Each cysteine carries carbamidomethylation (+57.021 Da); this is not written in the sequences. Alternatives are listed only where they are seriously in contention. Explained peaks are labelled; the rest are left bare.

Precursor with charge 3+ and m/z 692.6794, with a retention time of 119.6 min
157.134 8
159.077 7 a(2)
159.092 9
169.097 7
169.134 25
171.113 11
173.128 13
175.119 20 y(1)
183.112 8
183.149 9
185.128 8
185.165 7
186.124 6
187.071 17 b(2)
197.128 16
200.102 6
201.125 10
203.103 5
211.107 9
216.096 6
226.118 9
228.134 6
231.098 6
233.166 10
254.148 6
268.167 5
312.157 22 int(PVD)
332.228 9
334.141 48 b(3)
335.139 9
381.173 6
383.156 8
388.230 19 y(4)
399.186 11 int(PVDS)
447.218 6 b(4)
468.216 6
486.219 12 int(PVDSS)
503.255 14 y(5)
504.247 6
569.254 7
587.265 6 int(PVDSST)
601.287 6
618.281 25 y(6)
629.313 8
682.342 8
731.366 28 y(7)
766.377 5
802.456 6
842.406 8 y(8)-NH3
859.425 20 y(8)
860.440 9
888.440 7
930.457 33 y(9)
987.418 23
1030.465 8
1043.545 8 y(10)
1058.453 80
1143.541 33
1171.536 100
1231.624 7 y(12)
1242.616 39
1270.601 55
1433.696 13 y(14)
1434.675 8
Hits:
1. ADFIPVDSSTLAQLDDAAAR (firm)
Mods: none
Formula: C89H142N24O33
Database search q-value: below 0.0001
Source protein: Hydroxyacid dehydrogenase (ybiC, Q1LMV9)
Stretches of unproven order: A1-D2, P5-V6, D7-S8, S9-T10

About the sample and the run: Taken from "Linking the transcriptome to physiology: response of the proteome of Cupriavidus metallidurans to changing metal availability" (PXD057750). The sample analysed here came from Cupriavidus metallidurans CH34. The sample: medium: Tris-buffered mineral salt medium with sodium gluconate. The sample was digested using trypsin. The measurements used Orbitrap Exploris 480 as the mass spectrometer and HCD for fragmentation.